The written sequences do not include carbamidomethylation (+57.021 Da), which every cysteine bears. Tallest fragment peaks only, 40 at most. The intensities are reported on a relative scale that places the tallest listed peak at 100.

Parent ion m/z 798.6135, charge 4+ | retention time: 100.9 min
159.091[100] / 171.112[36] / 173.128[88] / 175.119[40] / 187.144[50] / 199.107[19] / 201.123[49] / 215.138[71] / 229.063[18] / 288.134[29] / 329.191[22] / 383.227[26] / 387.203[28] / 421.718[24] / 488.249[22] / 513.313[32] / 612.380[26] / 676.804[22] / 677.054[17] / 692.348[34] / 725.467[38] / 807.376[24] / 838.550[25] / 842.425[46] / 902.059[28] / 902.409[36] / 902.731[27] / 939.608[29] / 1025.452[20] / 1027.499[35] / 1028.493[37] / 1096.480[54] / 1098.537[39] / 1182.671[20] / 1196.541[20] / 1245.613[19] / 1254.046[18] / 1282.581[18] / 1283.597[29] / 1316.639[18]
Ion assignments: y1 (175.12); y7 (842.43); y7²⁺ (421.72); y10 (1027.50); y11 (1098.54); y12 (1245.61); y13 (1316.64); y20²⁺ (1028.49); y26³⁺ (902.06); b2 (201.12); b3 (387.20); b4 (488.25); a2 (173.13); int. TP-CO (171.11); int. LT-CO (187.14); int. TP (199.11); int. LT (215.14); int. WT (288.13); imm. W (159.09)
Possible identities:
* TVWTPTDDGYADLTSHDAFAGGAPHNTFAR, 90%
Elemental formula: C141H199N39O47
Calculated mass: 3190.4381 Da
Bond coverage: 10 of 29
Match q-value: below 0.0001
Protein: Cytochrome P450 family protein (SPO0764, Q5LVD8)
Residues the ladder does not order: T1-V2, P5-Y10, A11-D17, G21-A23, P24-A29

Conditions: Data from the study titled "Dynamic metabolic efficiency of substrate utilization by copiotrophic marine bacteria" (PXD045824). Organisms in this study: Alteromonas macleodii and Ruegeria pomeroyi DSS-3. Conditions of this sample: strain: DSS-3; material: cells; medium: acetate. Peptides were produced with trypsin as the protease. For these measurements the instrument was Orbitrap Fusion.